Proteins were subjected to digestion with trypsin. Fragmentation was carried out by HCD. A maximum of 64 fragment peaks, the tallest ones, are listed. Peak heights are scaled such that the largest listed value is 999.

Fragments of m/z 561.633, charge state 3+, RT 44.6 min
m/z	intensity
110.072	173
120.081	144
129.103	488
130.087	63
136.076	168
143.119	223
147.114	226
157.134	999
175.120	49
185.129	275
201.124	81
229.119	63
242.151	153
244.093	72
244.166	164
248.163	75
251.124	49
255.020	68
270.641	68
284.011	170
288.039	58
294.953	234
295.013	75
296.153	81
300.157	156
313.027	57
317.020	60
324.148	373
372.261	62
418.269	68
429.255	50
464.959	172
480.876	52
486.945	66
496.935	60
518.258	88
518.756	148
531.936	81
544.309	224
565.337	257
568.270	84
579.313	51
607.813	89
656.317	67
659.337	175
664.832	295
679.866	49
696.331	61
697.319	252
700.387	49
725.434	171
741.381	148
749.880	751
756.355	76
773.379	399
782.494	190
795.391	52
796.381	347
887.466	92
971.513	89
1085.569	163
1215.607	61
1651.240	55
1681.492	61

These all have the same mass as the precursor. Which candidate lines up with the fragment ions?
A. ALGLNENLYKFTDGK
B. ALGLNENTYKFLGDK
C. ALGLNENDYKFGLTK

Candidate C: ALGLNENDYKFGLTK. In terms of matched b and y ions, the counts are 8 for A, 9 for B and 11 for C.

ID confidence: almost certain, 99%
Assigned peaks: 147.11 -> y1, 248.16 -> y2, 418.27 -> y4, 565.34 -> y5, 971.51 -> y8, 1085.57 -> y9, 607.81 -> y10(2+), 664.83 -> y11(2+), 749.88 -> y13(2+), 185.13 -> b2, 242.15 -> b3, 129.10 -> y1-18, 130.09 -> y1-17, 201.12 -> y4-17(2+), 656.32 -> y11-17(2+), 741.38 -> y13-17(2+), 157.13 -> a2, 244.09 -> int(NE), 120.08 -> immonium F, 136.08 -> immonium Y